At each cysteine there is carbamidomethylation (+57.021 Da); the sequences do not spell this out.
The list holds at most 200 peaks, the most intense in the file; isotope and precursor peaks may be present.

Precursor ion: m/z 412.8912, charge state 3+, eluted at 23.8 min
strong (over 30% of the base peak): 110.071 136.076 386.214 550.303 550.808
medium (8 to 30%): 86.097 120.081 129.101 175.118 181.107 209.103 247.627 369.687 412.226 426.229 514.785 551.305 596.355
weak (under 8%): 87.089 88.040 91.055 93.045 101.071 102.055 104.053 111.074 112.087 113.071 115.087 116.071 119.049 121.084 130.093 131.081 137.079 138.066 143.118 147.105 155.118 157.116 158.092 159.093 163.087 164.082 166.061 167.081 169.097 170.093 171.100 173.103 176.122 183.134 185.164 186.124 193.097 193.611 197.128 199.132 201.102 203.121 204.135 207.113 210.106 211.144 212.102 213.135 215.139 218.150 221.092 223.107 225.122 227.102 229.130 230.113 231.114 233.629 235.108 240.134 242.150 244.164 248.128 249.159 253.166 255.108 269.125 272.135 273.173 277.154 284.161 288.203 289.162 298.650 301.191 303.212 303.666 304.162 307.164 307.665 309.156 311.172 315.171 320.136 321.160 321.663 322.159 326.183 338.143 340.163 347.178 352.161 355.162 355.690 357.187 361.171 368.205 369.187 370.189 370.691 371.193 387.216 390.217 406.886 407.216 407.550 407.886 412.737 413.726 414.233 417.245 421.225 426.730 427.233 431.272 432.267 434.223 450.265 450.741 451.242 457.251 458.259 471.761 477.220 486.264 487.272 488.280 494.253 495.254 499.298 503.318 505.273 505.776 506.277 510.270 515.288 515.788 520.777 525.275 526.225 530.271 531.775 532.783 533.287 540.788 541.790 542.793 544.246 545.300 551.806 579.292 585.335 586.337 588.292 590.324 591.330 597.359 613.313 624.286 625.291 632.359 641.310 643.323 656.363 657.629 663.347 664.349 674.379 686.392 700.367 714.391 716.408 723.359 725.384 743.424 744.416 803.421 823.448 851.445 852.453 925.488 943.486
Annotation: 175.118 y1 +R | 289.162 y2 +N | 386.214 y3 +P | 193.611 y3^2 | 499.298 y4 +I | 596.355 y5 +P | 743.424 y6 +F | 450.265 y7^2 +R | 514.785 y8^2 +E | 550.303 y9^2 +A | 209.103 b2 +HA | 338.143 b3 +E | 247.627 b4^2 +R | 641.310 b5 +F | 321.160 b5^2 | 369.687 b6^2 +P | 851.445 b7 +I | 426.229 b7^2 | 531.775 b9^2 +PN | 158.092 y1-NH3 | 272.135 y2-NH3 | 368.205 y3-H2O | 369.187 y3-NH3 | 505.776 y8-H2O^2 | 541.790 y9-NH3^2 | 320.136 b3-H2O | 477.220 b4-NH3 | 624.286 b5-NH3 | 361.171 b6-NH3^2 | 181.107 a2 | 406.886 parent-H2O^3 | 407.216 parent-NH3^3 | 211.144 int PI | 212.102 int PN | 357.187 int AER | 530.271 int ERFP | 86.097 L/I immonium | 102.055 E immonium | 110.071 H immonium | 112.087 R-NH3 immonium | 120.081 F immonium | 111.074 H immonium isotope | 121.084 F immonium isotope | 176.122 y1 isotope | 210.106 b2 isotope | 248.128 b4^2 isotope | 321.663 b5^2 isotope | 370.189 b6^2 isotope | 370.691 b6^2 2nd isotope | 371.193 b6^2 3rd isotope | 387.216 y3 isotope | 407.550 parent-NH3^3 isotope | 407.886 parent-NH3^3 2nd isotope | 426.730 b7^2 isotope | 427.233 b7^2 2nd isotope | 506.277 y8-H2O^2 isotope | 515.288 y8^2 isotope | 515.788 y8^2 2nd isotope | 550.808 y9^2 isotope | 551.305 y9^2 2nd isotope | 551.806 y9^2 3rd isotope | 597.359 y5 isotope | 625.291 b5-NH3 isotope | 852.453 b7 isotope
Candidate: HAERFPIPNR
Chance of being right: 0.99
Runners-up: -
Modifications: none; Chemical formula: C55H85N19O14; Monoisotopic mass: 1235.6523 Da; Intensity explained: 65%; Neutral mass: 1235.652 Da

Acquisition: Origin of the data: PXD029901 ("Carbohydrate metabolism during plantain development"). Sample from Musa AAB Group. Sample conditions: material: fruit pulp; extract: phenol extraction, ammonium acetate precipitation, tryptic digest. The proteins were cleaved with trypsin. Spectrometer: Q Exactive.